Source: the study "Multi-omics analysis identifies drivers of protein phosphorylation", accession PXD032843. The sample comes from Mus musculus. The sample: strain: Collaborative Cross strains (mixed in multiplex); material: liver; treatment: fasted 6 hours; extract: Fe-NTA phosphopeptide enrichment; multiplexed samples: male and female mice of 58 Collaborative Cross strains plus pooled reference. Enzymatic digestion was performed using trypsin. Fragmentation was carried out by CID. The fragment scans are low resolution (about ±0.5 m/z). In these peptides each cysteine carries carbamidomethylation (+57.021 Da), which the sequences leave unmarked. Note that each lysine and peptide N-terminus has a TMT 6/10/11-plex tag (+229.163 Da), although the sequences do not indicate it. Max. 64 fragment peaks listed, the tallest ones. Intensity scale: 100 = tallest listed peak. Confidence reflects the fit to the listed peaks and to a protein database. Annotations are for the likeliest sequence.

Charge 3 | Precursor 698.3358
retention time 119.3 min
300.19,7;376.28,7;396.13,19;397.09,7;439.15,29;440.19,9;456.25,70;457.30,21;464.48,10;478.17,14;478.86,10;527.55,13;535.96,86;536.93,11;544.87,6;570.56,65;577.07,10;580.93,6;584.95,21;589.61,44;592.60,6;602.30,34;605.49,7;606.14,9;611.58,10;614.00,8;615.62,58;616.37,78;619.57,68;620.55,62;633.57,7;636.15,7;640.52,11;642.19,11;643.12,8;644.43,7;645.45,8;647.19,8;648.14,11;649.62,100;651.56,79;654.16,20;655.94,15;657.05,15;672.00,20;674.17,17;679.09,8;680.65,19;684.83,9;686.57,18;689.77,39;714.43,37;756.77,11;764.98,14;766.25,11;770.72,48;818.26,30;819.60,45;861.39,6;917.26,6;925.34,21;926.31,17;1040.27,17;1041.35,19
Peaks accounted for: 456.25 (y4) | 925.34 (y8) | 589.61 (y10++ +HD) | 527.55 (b6++) | 584.95 (b7++ +D) | 714.43 (b9++ +CV) | 819.60 (b11++ +PL) | 439.15 (y4-NH3) | 644.43 (y11-H2O++) | 478.17 (b6-H3PO4++) | 535.96 (b7-H3PO4++) | 655.94 (b8-H2O++) | 770.72 (b11-H3PO4++) | 647.19 (a3) | 440.19 (y4-NH3 M+1) | 457.30 (y4 M+1)
Sequences that fit:
#1 MFS[+79.9663]LQHDCVPLPPSR [very strong, 99%]
Modifications: phosphorylation on S3
Elemental formula: C86[13C]4H143N23[15N]O27PS2
Calculated monoisotopic mass: 2091.9838 Da
Precursor error: +0.8 ppm
Matched intensity: 32%
Bond coverage: 5 of 14
Protein's organism: Mus musculus
Observed mass: 2091.986 Da
Residues the ladder does not order: M1-Q5, C8-V9, P10-L11, P12-R15